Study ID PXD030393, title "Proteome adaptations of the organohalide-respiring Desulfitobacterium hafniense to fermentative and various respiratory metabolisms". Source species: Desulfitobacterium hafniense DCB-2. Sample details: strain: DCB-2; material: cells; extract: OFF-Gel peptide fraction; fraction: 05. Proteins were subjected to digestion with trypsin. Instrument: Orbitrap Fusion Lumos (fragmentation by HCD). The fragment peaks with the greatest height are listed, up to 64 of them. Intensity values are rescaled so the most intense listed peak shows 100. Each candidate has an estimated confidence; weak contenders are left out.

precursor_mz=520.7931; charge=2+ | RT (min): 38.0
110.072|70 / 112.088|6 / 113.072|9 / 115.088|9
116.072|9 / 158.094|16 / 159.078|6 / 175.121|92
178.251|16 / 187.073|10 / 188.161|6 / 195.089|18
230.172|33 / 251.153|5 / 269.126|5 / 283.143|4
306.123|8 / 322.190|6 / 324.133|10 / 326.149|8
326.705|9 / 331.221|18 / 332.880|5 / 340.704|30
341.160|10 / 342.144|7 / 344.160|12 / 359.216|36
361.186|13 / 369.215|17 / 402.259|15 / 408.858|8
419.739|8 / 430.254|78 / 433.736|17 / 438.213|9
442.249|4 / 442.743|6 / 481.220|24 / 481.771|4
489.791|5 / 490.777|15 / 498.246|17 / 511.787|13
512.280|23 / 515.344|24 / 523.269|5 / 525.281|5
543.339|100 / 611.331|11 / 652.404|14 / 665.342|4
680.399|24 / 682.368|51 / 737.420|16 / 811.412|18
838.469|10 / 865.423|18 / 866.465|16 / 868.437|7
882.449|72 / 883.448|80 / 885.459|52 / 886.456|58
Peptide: [TMT6plex]-EAIHGER
Match confidence: confident
Lower-ranked matches: none in contention
Theoretical neutral mass: 1039.5613 Da
Matched intensity: 65%
Source protein: Ribonuclease M5 (rnmV, B8FY37)
Protein positions: 191-197
Precursor neutral mass: 1039.572 Da
Peak assignments: 175.121 = y_1; 361.186 = y_3; 498.246 = y_4; 611.331 = y_5; 682.368 = y_6; 359.216 = b_1; 430.254 = b_2; 543.339 = b_3; 680.399 = b_4; 340.704 = b_4++; 737.420 = b_5; 369.215 = b_5++; 866.465 = b_6; 433.736 = b_6++; 158.094 = y_1-NH3; 344.160 = y_3-NH3; 481.220 = y_4-NH3; 665.342 = y_6-NH3; 331.221 = a_1; 402.259 = a_2; 515.344 = a_3; 652.404 = a_4; 838.469 = a_6; 511.787 = precursor-H2O++; 512.280 = precursor-NH3++; 159.078 = GE-CO internal; 187.073 = GE internal; 195.089 = HG internal; 251.153 = IH internal; 306.123 = HGE-H2O internal; 322.190 = AIH internal; 324.133 = HGE internal; 110.072 = H immonium; 112.088 = R-NH3 immonium; 230.172 = tag ion